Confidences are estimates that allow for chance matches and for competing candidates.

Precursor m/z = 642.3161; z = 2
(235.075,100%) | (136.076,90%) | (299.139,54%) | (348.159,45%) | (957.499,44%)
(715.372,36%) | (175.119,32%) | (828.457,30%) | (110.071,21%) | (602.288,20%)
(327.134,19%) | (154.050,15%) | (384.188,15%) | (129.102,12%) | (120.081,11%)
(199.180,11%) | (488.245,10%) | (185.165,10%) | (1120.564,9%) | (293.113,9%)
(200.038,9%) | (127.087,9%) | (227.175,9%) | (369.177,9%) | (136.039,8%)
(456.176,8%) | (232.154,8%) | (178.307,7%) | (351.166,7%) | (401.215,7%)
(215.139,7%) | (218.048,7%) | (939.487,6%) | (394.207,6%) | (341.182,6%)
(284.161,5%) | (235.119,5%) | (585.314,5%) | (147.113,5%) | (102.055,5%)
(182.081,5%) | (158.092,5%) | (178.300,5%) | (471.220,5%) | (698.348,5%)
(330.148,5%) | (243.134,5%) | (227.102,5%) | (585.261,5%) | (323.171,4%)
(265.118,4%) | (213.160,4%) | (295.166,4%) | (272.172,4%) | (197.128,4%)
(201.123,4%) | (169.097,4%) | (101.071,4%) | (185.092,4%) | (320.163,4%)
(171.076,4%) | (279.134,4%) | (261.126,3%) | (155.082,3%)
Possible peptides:
1) YYEILNSPER	99%
Elemental formula: C58H86N14O19 | Bonds covered: 8 of 9 | Protein: 14-3-3 protein epsilon (O3P69_009845, A0AAW0SNI1) | Position in protein: 268-277 | Species: Scylla paramamosain | Neutral mass: 1282.618 Da
Fragment assignments: 102.055 Imm-E | 136.076 Imm-Y | 158.092 y1-NH3 | 175.119 y1 | 185.092 internal-SP | 199.180 internal-IL-CO | 215.139 internal-EI-CO | 227.102 internal-PE | 227.175 internal-IL | 243.134 internal-EI | 265.118 internal-YE-CO | 293.113 internal-YE | 299.139 a2 | 327.134 b2 | 384.188 y3-NH3 | 401.215 y3 | 456.176 b3 | 471.220 y4-NH3 | 488.245 y4 | 585.261 y5-NH3 | 602.288 y5 | 698.348 y6-NH3 | 715.372 y6 | 828.457 y7 | 939.487 y8-H2O | 957.499 y8 | 1120.564 y9

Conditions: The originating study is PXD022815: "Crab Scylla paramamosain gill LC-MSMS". The material is from Scylla paramamosain. Protease used: trypsin. Tandem mass spectra were obtained on Orbitrap Fusion Lumos by means of HCD fragmentation.